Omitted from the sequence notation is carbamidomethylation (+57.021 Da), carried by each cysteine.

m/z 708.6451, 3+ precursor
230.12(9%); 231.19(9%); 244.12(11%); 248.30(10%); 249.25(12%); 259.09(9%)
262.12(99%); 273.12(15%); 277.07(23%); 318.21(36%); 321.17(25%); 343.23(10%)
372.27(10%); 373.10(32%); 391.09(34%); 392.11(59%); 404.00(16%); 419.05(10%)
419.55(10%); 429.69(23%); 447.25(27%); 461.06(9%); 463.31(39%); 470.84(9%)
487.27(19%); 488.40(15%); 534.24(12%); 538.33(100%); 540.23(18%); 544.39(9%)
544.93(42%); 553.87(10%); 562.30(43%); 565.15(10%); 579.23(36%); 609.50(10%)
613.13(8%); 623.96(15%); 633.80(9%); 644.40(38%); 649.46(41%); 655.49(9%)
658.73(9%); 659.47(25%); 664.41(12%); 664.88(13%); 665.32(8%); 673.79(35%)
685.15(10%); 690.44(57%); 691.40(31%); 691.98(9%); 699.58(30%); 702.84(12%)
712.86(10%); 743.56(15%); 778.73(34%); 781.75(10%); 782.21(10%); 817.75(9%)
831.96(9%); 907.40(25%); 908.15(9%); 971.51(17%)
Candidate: RKLDDDDDDEEESVSQTK
Confidence in the match: 99%
Chemical formula: C83H134N24O41; Explained intensity: 25%; Bonds covered: 9 of 17; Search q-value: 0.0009; Neutral mass: 2122.913 Da; Order not fixed by the main ion series: R1-D6, S15-Q16, T17-K18
Ion assignments: 231.19 = y2-NH3 | 248.30 = y2 | 372.27 = b6 2+ | 463.31 = y4 | 544.93 = b9 2+ | 562.30 = y5 | 609.50 = b10 2+ | 633.80 = y11 2+ | 649.46 = y6 | 673.79 = b11 2+ | 702.84 = precursor-H2O 3+ | 743.56 = b6 | 778.73 = y7 | 782.21 = b13 2+ | 907.40 = y8

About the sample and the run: The analysed material came from Mus musculus. The peptides come from proteins digested with trypsin. Note that the data were acquired on Orbitrap Eclipse with HCD fragmentation. Low-resolution MS/MS; allow 0.5 m/z on fragment masses.